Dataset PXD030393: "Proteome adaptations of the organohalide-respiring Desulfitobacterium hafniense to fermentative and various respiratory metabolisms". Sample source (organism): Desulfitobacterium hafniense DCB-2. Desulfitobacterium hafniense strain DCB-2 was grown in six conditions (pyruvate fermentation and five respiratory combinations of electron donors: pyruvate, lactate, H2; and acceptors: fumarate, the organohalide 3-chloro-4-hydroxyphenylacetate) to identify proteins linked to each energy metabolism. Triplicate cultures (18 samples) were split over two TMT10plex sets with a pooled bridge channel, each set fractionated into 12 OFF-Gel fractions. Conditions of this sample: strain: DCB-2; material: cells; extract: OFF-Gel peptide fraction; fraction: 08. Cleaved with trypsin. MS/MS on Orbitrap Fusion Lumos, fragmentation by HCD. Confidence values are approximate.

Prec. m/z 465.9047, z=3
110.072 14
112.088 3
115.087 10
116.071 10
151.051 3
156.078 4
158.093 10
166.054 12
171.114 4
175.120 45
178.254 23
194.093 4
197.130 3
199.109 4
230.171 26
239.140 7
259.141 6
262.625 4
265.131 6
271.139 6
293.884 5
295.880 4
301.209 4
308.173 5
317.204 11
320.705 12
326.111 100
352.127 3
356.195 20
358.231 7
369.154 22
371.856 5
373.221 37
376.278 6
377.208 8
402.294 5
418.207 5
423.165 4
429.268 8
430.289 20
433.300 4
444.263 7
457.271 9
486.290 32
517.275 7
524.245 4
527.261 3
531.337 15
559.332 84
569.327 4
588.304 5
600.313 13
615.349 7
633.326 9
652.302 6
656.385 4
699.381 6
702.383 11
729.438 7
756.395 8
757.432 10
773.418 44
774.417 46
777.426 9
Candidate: [TMT6plex]-GAAGM[Oxidation]VM[Oxidation]VNER
Conf.: 98%
Molecular formula: C53[13C]4H99N16[15N]O19S2 | Theoretical neutral mass: 1394.6849 Da | Cleavages seen: 7 of 10 | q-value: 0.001 | Protein: Uroporphyrinogen decarboxylase (URO-D) domain-containing protein (Dhaf_2932, B8FYN2) | Location: 161-171 | Species: Desulfitobacterium hafniense | Observed mass: 1394.692 Da
Peaks accounted for:
110.072 14 ?
112.088 3 imm(R-NH3)
115.087 10 ?
116.071 10 ?
151.051 3 ?
156.078 4 ?
158.093 10 y(1)-NH3
166.054 12 ?
171.114 4 ?
175.120 45 y(1)
178.254 23 ?
194.093 4 ?
197.130 3 ?
199.109 4 ?
230.171 26 whole tag
239.140 7 ?
259.141 6 y(4)²⁺
262.625 4 ?
265.131 6 ?
271.139 6 ?
293.884 5 ?
295.880 4 ?
301.209 4 ?
308.173 5 ?
317.204 11 ?
320.705 12 ?
326.111 100 ?
352.127 3 ?
356.195 20 ?
358.231 7 b(2)
369.154 22 ?
371.856 5 ?
373.221 37 ?
376.278 6 ?
377.208 8 ?
402.294 5 ?
418.207 5 y(3)
423.165 4 ?
429.268 8 b(3)
430.289 20 ?
433.300 4 ?
444.263 7 ?
457.271 9 ?
486.290 32 b(4)
517.275 7 y(4)
524.245 4 ?
527.261 3 ?
531.337 15 ?
559.332 84 ?
569.327 4 b(5)-CH4SO
588.304 5 ?
600.313 13 y(5)-CH4SO
615.349 7 ?
633.326 9 b(5)
652.302 6 ?
656.385 4 ?
699.381 6 y(6)-CH4SO
702.383 11 ?
729.438 7 ?
756.395 8 ?
757.432 10 ?
773.418 44 ?
774.417 46 ?
777.426 9 ?